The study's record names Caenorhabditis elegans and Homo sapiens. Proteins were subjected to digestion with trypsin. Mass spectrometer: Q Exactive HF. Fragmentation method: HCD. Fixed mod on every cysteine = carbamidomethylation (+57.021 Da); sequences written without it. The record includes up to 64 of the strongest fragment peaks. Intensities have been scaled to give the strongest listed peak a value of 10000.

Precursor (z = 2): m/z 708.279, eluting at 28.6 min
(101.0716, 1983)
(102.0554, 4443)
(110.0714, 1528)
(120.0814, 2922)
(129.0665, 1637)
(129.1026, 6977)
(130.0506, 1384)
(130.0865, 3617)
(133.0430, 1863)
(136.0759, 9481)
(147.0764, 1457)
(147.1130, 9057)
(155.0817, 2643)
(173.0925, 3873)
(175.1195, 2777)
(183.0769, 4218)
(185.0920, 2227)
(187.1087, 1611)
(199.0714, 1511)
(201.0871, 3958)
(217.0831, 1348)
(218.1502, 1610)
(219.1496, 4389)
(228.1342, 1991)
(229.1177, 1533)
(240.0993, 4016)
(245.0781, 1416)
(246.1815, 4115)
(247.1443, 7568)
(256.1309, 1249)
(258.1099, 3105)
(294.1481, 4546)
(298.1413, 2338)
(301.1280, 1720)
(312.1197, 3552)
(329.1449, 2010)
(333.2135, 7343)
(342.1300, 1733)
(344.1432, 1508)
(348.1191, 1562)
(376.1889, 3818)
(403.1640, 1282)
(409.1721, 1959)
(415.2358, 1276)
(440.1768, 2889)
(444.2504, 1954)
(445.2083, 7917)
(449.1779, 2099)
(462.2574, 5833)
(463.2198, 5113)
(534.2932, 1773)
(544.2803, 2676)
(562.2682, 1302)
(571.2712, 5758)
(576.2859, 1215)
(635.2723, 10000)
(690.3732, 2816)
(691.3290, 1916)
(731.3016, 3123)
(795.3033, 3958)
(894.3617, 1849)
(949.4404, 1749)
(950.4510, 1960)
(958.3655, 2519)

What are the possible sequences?
EAEQYCPEDM[Oxidation]K
Conf.: 99%

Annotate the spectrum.
101.0716 (imm. Q) | 102.0554 (a1) | 129.1026 (y1-H2O) | 130.0865 (y1-NH3) | 133.0430 (imm. C(cam)) | 136.0759 (imm. Y) | 147.1130 (y1) | 173.0925 (a2) | 183.0769 (b2-H2O) | 201.0871 (b2) | 294.1481 (y2) | 312.1197 (b3-H2O) | 329.1449 (AEQ internal) | 342.1300 (PED internal) | 409.1721 (y3) | 440.1768 (b4-H2O) | 571.2712 (y5-CH4SO) | 635.2723 (y5) | 731.3016 (y6-CH4SO) | 795.3033 (y6) | 894.3617 (y7-CH4SO) | 958.3655 (y7)

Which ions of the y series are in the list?
y1, y2, y3, y5, y6 and y7.